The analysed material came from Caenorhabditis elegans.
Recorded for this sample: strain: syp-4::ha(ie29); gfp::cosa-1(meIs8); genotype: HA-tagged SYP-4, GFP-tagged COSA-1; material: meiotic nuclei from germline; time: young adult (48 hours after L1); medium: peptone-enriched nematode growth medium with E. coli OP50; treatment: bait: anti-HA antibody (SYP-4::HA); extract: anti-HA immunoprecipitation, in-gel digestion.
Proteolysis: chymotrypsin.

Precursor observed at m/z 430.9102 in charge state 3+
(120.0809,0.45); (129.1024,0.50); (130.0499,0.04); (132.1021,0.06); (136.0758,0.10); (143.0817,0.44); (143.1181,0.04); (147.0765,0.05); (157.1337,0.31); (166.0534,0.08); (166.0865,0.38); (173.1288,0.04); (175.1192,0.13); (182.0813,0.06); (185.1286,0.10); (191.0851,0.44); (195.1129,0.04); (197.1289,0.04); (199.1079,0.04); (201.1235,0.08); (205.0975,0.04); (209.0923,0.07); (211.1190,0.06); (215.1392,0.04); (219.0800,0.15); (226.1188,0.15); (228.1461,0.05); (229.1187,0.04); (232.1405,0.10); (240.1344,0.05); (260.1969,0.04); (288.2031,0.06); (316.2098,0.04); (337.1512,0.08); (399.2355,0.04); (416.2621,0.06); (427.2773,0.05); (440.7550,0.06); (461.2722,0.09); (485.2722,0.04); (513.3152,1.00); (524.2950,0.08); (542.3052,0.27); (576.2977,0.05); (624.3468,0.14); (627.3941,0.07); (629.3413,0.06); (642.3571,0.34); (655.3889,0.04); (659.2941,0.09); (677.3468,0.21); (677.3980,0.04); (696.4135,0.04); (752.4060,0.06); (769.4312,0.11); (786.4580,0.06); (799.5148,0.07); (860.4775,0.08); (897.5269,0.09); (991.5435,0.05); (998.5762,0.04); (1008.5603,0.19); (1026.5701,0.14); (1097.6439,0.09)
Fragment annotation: 120.0809: immonium F | 166.0865: y1 | 542.3052: b5 | 1008.5603: b9-H2O | 1026.5701: b9 | 769.4312: b7 | 897.5269: b8 | 524.2950: b5-H2O | 627.3941: a6 | 211.1190: b2-NH3 | 752.4060: b7-NH3 | 440.7550: b8-NH3(2+) | 427.2773: b4 | 228.1461: b2 | 998.5762: a9 | 655.3889: b6 | 485.2722: int. LNKE
Best match: ARAKDLNKEVF - very high
Molecular formula: C57H95N17O17 | Precursor error: -0.3 ppm | Intensity explained: 27% | Protein match: Probable aconitate hydratase, mitochondrial (aco-2, P34455) | Species: Caenorhabditis elegans | Precursor neutral mass: 1289.709 Da